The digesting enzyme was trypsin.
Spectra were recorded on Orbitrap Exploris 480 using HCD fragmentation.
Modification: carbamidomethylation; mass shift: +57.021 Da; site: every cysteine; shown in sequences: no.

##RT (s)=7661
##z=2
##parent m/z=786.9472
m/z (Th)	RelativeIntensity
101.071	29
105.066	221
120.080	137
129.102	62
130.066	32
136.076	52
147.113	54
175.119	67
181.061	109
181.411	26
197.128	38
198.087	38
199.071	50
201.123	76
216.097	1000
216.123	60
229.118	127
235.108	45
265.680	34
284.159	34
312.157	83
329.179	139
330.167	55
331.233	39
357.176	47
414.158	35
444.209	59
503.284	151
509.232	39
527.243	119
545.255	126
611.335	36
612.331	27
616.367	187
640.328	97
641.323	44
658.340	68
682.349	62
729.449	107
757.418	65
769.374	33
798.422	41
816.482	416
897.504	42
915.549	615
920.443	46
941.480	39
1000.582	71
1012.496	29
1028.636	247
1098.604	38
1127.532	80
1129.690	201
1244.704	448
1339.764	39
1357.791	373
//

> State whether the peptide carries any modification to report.
No modification to report.

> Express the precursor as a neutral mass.
Take the m/z, subtract 1.00728, multiply what remains by 2, and you get 1571.880 Da.

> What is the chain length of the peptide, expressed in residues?
The peptide is 15 residues long.

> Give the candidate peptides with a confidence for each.
SQIDTIVSILGDALK
Probability correct: 99%

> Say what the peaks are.
101.071 (Q immonium); 129.102 (y1-H2O); 147.113 (y1); 198.087 (b2-H2O); 199.071 (b2-NH3); 201.123 (internal SI); 216.097 (b2); 229.118 (internal ID); 312.157 (b3-NH3); 329.179 (b3); 330.167 (internal IDT); 331.233 (y3); 357.176 (internal QID); 444.209 (b4); 503.284 (y5); 527.243 (b5-H2O); 545.255 (b5); 616.367 (y6); 640.328 (b6-H2O); 641.323 (b6-NH3); 658.340 (b6); 729.449 (y7); 757.418 (b7); 816.482 (y8); 915.549 (y9); 1028.636 (y10); 1129.690 (y11); 1244.704 (y12); 1357.791 (y13)